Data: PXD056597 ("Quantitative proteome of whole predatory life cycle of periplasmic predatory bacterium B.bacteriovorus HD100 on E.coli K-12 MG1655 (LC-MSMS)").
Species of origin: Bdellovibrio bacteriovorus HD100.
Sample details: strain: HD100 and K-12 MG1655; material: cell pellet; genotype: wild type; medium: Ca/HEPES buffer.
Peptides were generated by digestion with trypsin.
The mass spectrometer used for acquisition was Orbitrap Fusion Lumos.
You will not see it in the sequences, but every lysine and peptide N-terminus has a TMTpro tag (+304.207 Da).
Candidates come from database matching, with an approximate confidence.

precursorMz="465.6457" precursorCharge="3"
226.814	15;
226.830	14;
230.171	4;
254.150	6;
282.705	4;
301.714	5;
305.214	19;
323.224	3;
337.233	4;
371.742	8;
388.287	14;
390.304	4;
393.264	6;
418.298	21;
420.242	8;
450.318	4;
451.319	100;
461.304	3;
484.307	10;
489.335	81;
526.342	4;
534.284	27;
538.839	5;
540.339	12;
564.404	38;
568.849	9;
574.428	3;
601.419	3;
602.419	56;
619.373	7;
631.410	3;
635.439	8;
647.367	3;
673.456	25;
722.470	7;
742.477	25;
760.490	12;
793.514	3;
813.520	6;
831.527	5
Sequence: LALASALK
Probability: 0.99
Alternative assignments: -
Calculated mass: 1393.9154 Da; Error: -0.1 ppm; Explained intensity: 70%; Bonds covered: 7 of 7; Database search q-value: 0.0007; Protein: Uncharacterized protein (Bd2680, Q6MJT8); Observed mass: 1393.915 Da
Fragment annotation: 282.71 (y2++); 305.21 (cleaved tag); 390.30 (a1); 418.30 (b1); 451.32 (y1); 489.34 (b2); 564.40 (y2); 574.43 (a3); 602.42 (b3); 635.44 (y3); 673.46 (b4); 722.47 (y4); 742.48 (b5-H2O); 760.49 (b5); 793.51 (y5); 813.52 (b6-H2O); 831.53 (b6)